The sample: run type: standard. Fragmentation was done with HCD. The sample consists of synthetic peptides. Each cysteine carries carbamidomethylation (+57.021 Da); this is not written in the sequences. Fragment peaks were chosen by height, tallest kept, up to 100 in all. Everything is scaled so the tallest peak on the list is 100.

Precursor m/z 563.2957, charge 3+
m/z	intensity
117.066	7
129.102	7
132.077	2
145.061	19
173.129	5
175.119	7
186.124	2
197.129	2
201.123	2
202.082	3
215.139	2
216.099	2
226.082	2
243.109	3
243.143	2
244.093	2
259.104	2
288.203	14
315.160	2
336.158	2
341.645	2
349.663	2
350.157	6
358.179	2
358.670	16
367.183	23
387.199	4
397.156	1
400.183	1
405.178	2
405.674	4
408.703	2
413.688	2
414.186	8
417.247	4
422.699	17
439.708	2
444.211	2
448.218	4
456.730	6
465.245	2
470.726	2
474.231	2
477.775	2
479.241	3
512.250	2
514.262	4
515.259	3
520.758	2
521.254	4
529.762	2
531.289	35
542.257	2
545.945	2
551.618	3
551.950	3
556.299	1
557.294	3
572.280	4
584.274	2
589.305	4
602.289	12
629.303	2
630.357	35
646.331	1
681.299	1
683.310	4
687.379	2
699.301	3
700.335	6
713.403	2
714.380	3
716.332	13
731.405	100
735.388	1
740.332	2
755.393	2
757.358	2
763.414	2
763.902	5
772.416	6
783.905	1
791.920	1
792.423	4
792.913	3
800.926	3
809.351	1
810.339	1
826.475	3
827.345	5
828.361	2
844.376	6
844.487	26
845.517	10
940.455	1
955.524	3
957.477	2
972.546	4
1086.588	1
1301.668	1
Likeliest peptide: SGGGKSQNQLTVNELR - 0.99
Mods: none
Precursor mass error: +0.2 ppm
Order taken from the database: none
Ion assignments: 117.066 a2, 145.061 b2, 173.129 int TV-CO, 175.119 y1, 186.124 int GK, 197.129 int LT-H2O, 201.123 int TV, 202.082 b3, 215.139 int LT, 216.099 int SQ, 226.082 int NE-H2O, 243.109 int QN, 244.093 int NE, 259.104 b4, 288.203 y2, 349.663 b8-H2O++, 350.157 b8-NH3++, 358.670 b8++, 387.199 b5, 414.186 b9-NH3++, 417.247 y3, 422.699 b9++, 444.211 int TVNE, 470.726 b10-NH3++, 474.231 b6, 477.775 y8-H2O++, 479.241 b10++, 514.262 y4-NH3, 520.758 b11-H2O++, 521.254 b11-NH3++, 529.762 b11++, 531.289 y4, 557.294 p-H2O+++, 584.274 b7-H2O, 602.289 b7, 630.357 y5, 699.301 b8-NH3, 714.380 y6-NH3, 716.332 b8, 731.405 y6, 735.388 y13-NH3++, 763.414 y14-H2O++, 763.902 y14-NH3++, 772.416 y14++, 791.920 y15-H2O++, 800.926 y15++, 826.475 y7-H2O, 844.487 y7, 940.455 b10-NH3, 955.524 y8-NH3, 957.477 b10, 972.546 y8, 1086.588 y9